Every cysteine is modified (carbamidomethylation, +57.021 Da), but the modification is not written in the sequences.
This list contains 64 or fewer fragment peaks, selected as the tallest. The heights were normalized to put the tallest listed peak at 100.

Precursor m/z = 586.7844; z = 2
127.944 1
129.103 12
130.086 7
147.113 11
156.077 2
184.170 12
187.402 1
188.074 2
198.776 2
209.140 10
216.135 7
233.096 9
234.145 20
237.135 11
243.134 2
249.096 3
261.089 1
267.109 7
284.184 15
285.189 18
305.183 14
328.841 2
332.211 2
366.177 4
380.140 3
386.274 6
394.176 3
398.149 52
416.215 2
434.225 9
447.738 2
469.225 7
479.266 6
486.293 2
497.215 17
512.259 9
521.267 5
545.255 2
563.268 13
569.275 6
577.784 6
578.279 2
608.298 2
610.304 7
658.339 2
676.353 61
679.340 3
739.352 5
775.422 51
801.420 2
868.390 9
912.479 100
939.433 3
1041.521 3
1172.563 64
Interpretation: MEHVIEEASK
Assignment confidence: near certain, 99%
Chemical formula: C49H81N13O18S | Precursor mass error: -0.1 ppm | Bonds covered: 9 of 9 | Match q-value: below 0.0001 | Measured neutral mass: 1171.554 Da
Peak identities: y8 (912.479), p (1172.563), y6 (676.353), b3 (398.149), y7 (775.422), y2 (234.145), b4 (497.215), y3 (305.183), y5 (563.268), y1-18 (129.103), internal HV (237.135), y1 (147.113), internal HV-28 (209.140), a2 (233.096), b7 (868.390), y4 (434.225), y9-18^2 (512.259), a4 (469.225), b5 (610.304), y2-18 (216.135), y1-17 (130.086), internal EH (267.109), p-18^2 (577.784), internal EHVI (479.266), y9^2 (521.267), b6 (739.352), internal EHV (366.177), b3-18 (380.140), b8 (939.433), y9 (1041.521), y8-18^2 (447.738), y5-18 (545.255), y6-18 (658.339), internal IE (243.134), p-17^2 (578.279), y4-18 (416.215), b2 (261.089)

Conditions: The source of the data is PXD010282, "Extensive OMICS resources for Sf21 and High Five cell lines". Species listed for the study: Spodoptera frugiperda and Trichoplusia ni. Sample details: strain: High Five; material: cells; extract: tryptic peptides, high pH reversed-phase prefractionated; method: MaxQuant Andromeda peak list, HCD FTMS. Proteolytic enzyme: trypsin. Processing: isotope clusters collapsed and converted to charge 1; other peaks left as measured.